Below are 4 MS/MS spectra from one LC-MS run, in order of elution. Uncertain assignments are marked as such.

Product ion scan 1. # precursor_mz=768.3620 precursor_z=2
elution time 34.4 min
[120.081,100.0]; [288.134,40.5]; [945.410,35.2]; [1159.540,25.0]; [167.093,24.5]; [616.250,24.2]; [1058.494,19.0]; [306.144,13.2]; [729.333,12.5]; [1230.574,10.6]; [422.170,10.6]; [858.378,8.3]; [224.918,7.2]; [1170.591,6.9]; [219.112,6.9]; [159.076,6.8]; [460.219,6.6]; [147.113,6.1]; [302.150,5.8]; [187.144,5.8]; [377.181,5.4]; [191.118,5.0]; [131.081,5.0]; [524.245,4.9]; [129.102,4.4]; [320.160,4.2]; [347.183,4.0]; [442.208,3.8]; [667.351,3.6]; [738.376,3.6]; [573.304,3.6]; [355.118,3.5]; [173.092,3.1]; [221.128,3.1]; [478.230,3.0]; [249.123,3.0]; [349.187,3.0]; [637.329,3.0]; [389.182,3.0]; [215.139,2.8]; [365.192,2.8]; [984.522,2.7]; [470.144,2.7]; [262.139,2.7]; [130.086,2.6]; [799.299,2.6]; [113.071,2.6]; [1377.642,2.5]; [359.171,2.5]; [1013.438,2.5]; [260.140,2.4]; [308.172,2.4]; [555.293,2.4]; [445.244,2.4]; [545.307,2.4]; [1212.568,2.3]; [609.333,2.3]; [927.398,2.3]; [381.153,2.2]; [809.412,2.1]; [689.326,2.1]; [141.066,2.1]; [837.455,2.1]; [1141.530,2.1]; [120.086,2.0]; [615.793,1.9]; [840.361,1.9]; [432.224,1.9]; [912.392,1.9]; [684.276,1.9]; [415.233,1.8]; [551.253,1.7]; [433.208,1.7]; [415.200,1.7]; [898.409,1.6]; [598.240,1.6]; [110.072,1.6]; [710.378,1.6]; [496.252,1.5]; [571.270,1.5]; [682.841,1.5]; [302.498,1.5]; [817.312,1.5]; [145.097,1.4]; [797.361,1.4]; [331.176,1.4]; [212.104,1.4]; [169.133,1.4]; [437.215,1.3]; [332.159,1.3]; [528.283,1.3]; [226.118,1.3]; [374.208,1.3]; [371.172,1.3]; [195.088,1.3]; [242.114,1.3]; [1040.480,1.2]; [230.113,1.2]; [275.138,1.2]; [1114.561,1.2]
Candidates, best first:
- GTFATLSELH[Carbamidomethyl]C[Carbamidomethyl]DK: highly likely, 90%
PTMs: carbamidomethylation on H10 and carbamidomethylation on C11; Bond coverage: 11 of 12; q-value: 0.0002; Protein match: Hemoglobin subunit beta (HBB, P68871); Observed mass: 1534.709 Da; Order taken from the database: G1-T2
Peak annotations:
- Imm-H, 110.072
- Imm-F, 120.081
- y1-H2O, 129.102
- y1-NH3, 130.086
- a2, 131.081
- b2-H2O, 141.066
- internal AT-CO, 145.097
- y1, 147.113
- b2, 159.076
- internal AT, 173.092
- internal TL-CO, 187.144
- internal FA-CO, 191.118
- internal TL, 215.139
- internal FA, 219.112
- internal TF-CO, 221.128
- internal TF, 249.123
- y2, 262.139
- b3-H2O, 288.134
- internal TFA-H2O, 302.150
- b3, 306.144
- internal LH[Carbamidomethyl], 308.172
- internal TFA, 320.160
- a4, 349.187
- internal H[Carbamidomethyl]C[Carbamidomethyl], 355.118
- b4-H2O, 359.171
- b4, 377.181
- y3, 422.170
- internal ELH[Carbamidomethyl], 437.215
- b5-H2O, 460.219
- internal H[Carbamidomethyl]C[Carbamidomethyl]D, 470.144
- b5, 478.230
- internal SELH[Carbamidomethyl], 524.245
- y9-H2O++, 571.270
- b6-H2O, 573.304
- y4-H2O, 598.240
- y10++, 615.793
- y4, 616.250
- y11++, 689.326
- y5, 729.333
- y6-H2O, 840.361
- y6, 858.378
- y7-H2O, 927.398
- y7, 945.410
- y8-H2O, 1040.480
- y8, 1058.494
- b10, 1114.561
- y9-H2O, 1141.530
- y9, 1159.540
- y10-H2O, 1212.568
- y10, 1230.574
- y11, 1377.642

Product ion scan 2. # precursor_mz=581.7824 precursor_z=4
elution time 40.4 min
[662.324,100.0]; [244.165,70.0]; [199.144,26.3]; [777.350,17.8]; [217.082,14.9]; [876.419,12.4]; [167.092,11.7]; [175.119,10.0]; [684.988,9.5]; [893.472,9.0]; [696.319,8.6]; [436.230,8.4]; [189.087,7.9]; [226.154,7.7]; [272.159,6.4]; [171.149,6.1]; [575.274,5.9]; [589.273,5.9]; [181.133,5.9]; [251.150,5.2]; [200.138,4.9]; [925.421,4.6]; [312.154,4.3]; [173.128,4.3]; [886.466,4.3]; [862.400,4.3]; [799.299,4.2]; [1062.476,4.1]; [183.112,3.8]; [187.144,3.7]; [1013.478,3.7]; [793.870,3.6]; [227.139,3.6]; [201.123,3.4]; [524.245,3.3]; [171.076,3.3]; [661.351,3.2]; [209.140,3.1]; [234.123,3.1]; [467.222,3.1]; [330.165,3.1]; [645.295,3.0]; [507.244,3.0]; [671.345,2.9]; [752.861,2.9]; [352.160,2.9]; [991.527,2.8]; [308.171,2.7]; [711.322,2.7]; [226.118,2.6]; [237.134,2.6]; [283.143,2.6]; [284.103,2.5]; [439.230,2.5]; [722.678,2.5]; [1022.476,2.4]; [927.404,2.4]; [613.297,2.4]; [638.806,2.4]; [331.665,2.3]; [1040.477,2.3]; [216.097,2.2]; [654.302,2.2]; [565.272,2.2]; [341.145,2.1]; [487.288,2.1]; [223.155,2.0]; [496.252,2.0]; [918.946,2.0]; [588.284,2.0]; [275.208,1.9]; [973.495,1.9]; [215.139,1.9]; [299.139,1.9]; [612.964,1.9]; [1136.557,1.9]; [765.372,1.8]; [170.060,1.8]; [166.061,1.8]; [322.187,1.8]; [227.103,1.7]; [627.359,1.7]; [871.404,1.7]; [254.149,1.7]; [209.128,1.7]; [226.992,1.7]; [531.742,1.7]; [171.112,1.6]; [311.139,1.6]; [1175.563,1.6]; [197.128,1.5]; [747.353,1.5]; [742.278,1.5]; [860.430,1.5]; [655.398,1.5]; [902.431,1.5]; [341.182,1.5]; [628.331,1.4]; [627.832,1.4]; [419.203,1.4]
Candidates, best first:
- SQLSELHC[Carbamidomethyl]DKLHVDPENFR: almost certain, 99%
PTMs: carbamidomethylation on C8; Bond coverage: 10 of 18; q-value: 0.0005; Protein match: Hemoglobin subunit delta (HBD, P02042); Observed mass: 2323.100 Da; Order taken from the database: S1-Q2, L3-D9, K10-L11
Peak annotations:
- y1, 175.119
- b2, 216.097
- y4++, 283.143
- b3-NH3, 312.154
- y2, 322.187
- internal LSE, 330.165
- y5++, 331.665
- internal PEN, 341.145
- internal HVD, 352.160
- y3-NH3, 419.203
- y3, 436.230
- internal SELH, 467.222
- y8++, 507.244
- y4, 565.272
- y10++, 627.832
- y10++ 13C, 628.331
- y5-NH3, 645.295
- y5, 662.324
- y6, 777.350
- y7, 876.419
- y8, 1013.478

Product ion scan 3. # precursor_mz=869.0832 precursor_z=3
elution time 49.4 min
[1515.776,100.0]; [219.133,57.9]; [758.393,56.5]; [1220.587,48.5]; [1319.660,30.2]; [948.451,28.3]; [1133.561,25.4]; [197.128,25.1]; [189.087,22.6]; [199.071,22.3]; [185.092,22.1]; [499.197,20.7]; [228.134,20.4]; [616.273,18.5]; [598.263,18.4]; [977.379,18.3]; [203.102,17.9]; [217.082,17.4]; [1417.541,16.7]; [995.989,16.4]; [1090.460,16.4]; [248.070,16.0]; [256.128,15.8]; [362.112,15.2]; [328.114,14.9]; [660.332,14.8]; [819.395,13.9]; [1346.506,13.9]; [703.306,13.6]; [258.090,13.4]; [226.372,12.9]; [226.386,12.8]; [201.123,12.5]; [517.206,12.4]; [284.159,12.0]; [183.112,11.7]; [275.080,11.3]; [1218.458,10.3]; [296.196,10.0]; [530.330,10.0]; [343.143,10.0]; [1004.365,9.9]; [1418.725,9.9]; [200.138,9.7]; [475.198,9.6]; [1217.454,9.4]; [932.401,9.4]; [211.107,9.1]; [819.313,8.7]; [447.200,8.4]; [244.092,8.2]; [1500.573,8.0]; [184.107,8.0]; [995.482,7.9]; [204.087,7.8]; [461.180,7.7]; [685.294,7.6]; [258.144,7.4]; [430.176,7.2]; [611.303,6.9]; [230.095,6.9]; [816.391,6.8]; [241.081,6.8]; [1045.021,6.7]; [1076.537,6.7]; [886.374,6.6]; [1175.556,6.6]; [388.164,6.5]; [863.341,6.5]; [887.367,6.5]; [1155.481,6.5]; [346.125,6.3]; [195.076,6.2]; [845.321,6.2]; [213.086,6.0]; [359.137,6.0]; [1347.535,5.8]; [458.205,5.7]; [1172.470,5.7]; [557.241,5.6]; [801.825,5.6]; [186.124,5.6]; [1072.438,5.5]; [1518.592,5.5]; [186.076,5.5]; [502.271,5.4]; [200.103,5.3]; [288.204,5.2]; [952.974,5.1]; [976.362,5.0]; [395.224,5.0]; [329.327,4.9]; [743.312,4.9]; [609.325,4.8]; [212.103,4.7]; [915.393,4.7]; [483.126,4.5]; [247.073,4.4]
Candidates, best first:
- [Carbamidomethyl]-TPC[Carbamidomethyl]TVSC[Carbamidomethyl]NIPVVSGKEC[Carbamidomethyl]EEIIR: more likely than not, 65%
Observed mass: 2604.228 Da
Peak annotations:
- internal TV-H2O, 183.112
- internal GK, 186.124
- internal PV, 197.128
- internal TV, 201.123
- a2, 228.134
- internal PC[Carbamidomethyl]-CO, 230.095
- internal SC[Carbamidomethyl], 248.070
- b2, 256.128
- internal PC[Carbamidomethyl], 258.090
- internal KE, 258.144
- internal C[Carbamidomethyl]N, 275.080
- y2, 288.204
- internal PVV, 296.196
- internal PC[Carbamidomethyl]T, 359.137
- internal SC[Carbamidomethyl]N, 362.112
- a3, 388.164
- internal PC[Carbamidomethyl]TV, 458.205
- internal VSC[Carbamidomethyl]N, 461.180
- internal SC[Carbamidomethyl]NI, 475.198
- b4-H2O, 499.197
- b4, 517.206
- y4, 530.330
- b5-H2O, 598.263
- b5, 616.273
- y11++, 660.332
- b6-H2O, 685.294
- b6, 703.306
- y13++, 758.393
- y21+++, 816.391
- y6, 819.395
- b7-H2O, 845.321
- b7, 863.341
- y7, 948.451
- b8, 977.379
- y17++, 995.482
- y17++ 13C, 995.989
- y18++, 1045.021
- y8, 1076.537
- b9, 1090.460
- y9, 1133.561
- y20++, 1175.556
- y10, 1220.587
- y11, 1319.660
- y12, 1418.725
- y13, 1515.776

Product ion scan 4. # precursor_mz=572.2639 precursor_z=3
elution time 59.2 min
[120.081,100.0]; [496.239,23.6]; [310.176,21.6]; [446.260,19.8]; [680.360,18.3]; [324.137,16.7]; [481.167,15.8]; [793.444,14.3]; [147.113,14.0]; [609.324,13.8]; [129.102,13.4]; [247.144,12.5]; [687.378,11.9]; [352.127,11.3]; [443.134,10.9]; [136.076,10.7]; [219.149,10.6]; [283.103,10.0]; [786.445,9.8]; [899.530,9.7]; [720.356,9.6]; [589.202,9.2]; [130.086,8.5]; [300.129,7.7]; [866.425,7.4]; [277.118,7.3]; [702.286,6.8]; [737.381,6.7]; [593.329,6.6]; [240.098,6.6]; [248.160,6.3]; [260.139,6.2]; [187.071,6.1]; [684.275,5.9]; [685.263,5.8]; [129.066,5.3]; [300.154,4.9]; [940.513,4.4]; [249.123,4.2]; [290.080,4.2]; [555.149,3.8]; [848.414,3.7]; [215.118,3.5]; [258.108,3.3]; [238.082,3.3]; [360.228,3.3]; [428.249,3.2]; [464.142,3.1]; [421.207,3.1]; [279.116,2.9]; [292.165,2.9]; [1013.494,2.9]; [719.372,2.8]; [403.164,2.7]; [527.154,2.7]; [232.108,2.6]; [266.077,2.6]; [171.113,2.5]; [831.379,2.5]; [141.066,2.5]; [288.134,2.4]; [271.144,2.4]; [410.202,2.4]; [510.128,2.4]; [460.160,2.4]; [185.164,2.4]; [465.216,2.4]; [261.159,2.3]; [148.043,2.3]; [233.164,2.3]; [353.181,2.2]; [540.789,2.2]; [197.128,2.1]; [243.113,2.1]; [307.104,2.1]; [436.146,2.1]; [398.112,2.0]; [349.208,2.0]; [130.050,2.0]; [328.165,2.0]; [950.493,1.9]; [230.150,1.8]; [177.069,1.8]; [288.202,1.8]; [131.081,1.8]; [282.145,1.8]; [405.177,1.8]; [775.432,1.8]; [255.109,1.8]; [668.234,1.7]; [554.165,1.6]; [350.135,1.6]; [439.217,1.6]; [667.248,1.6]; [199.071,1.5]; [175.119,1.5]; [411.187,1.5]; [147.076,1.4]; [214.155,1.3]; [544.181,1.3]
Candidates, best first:
- [Carbamidomethyl]-QNC[Carbamidomethyl]ELFEQLGEYK: more likely than not, 65%
Observed mass: 1713.770 Da
Peak annotations:
- Imm-F, 120.081
- y1-H2O, 129.102
- y1-NH3, 130.086
- Imm-Y, 136.076
- y2-NH3++, 147.076
- y1, 147.113
- internal LG, 171.113
- internal GE, 187.071
- internal LF-CO, 233.164
- internal EQ-H2O, 240.098
- internal FE-CO, 249.123
- internal EQ, 258.108
- internal LF, 261.159
- internal FE, 277.118
- internal LGE-H2O, 282.145
- b2-NH3, 283.103
- internal C[Carbamidomethyl]E, 290.080
- y2-H2O, 292.165
- b2, 300.129
- internal LGE, 300.154
- y2, 310.176
- internal GEY, 350.135
- internal C[Carbamidomethyl]EL, 403.164
- internal FEQ, 405.177
- y3-H2O, 421.207
- y3, 439.217
- b3-NH3, 443.134
- b3, 460.160
- y4, 496.239
- b4, 589.202
- y5, 609.324
- b5-H2O, 684.275
- b5-NH3, 685.263
- b5, 702.286
- y6-H2O, 719.372
- y6-NH3, 720.356
- y6, 737.381
- y7-H2O, 848.414
- y7, 866.425
- y8, 1013.494

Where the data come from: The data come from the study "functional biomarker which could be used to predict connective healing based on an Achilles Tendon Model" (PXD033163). Sample organism: Homo sapiens. Recorded for this sample: material: Achilles tendon biopsy; clinical group: acute Achilles tendon rupture; method: C18 nanoLC, Q Exactive HF, data-dependent HCD. The protein sample was treated with trypsin for digestion. Note that fragmentation was by HCD.